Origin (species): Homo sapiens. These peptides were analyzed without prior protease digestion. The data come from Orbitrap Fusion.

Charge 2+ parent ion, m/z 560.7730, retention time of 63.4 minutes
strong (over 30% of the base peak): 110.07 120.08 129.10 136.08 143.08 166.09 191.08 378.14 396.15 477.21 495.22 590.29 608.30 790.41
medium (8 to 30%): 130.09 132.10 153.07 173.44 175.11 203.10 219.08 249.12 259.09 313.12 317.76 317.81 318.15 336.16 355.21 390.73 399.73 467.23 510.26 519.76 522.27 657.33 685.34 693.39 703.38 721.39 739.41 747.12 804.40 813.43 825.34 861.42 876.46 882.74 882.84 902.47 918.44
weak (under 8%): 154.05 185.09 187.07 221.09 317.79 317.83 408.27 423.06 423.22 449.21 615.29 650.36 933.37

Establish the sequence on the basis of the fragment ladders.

Precursor at m/z 560.7730 and 2+, hence neutral mass 1119.531 Da.

The b ions, taken from the N-terminus, build up from a proton (1.007):
b2 259.09: +258.08 = perhaps E + E
b3 396.15: +137.06 = H
b4 495.22: +99.07 = V
b5 608.30: +113.08 = L/I
b6 721.39: +113.09 = L/I
Subtracting water and the last b ion from MH+: 381.14 = unidentified residues

So far the sequence reads [258.08 Da]HVLL[381.14 Da], with masses in place of the unread parts. Mass does not tell L from I, so L stands for either.

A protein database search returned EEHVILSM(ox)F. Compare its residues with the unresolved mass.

Gap 258.08 -> EE (258.085)
Gap 381.14 -> SM(ox)F (381.136)
Peptide mass: 1119.527 Da (calculated).

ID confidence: 99%
Assigned peaks: 166.09 = y1, 313.12 = y2, 259.09 = b2, 396.15 = b3, 495.22 = b4, 608.30 = b5, 721.39 = b6, 249.12 = y2-CH4SO, 336.16 = y3-CH4SO, 378.14 = b3-H2O, 477.21 = b4-H2O, 590.29 = b5-H2O, 703.38 = b6-H2O, 790.41 = b7-H2O, 467.23 = a4, 693.39 = a6, 110.07 = immonium H, 120.08 = immonium F